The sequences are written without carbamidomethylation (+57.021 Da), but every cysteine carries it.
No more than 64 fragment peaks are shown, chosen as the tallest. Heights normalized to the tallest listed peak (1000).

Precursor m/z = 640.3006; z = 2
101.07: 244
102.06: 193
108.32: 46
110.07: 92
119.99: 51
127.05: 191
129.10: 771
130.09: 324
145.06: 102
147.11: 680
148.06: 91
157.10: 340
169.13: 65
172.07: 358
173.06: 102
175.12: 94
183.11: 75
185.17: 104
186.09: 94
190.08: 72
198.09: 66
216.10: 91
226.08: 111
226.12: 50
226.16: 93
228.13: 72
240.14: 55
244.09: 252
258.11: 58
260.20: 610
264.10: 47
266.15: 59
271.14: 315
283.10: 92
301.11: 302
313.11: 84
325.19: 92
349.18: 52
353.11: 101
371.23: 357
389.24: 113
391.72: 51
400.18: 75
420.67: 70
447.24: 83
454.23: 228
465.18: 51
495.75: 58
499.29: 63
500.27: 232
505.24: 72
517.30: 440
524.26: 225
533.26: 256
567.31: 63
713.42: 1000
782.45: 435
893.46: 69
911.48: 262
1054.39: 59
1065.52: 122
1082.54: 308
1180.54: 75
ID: VGNES(+79.97)PVQELK
Confidence: 99%
Mods: phosphorylation on S5
Chemical formula: C51H87N14O22P
Theoretical neutral mass: 1278.5857 Da
Explained intensity: 74%
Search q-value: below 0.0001
Species: Homo sapiens
Measured neutral mass: 1278.587 Da
Order not shown by the fragments: V1-G2, P6-V7
Peak annotations:
101.07 → imm. Q
102.06 → imm. E
129.10 → a2
130.09 → y1-NH3
147.11 → y1
157.10 → b2
172.07 → internal GN
216.10 → internal NE-CO
226.08 → internal NE-H2O
228.13 → internal VQ
244.09 → internal NE
258.11 → internal QE
260.20 → y2
271.14 → b3
283.10 → internal GNE-H2O
301.11 → internal GNE
325.19 → internal PVQ
371.23 → y3-H2O
389.24 → y3
391.72 → y7-H3PO4^2
400.18 → b4
454.23 → internal PVQE
499.29 → y4-H2O
500.27 → y4-NH3
517.30 → y4
567.31 → internal PVQEL
713.42 → y6
782.45 → y7-H3PO4
911.48 → y8-H3PO4
1082.54 → y10-H3PO4

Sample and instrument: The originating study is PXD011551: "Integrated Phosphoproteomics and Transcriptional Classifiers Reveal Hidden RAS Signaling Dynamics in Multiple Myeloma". Origin (species): Homo sapiens. Sample details: health: multiple myeloma; strain: AMO-1; extract: phosphopeptide enrichment (Fe3+-IMAC). Enzymatic digestion was performed using trypsin. Acquired on Q Exactive Plus with HCD.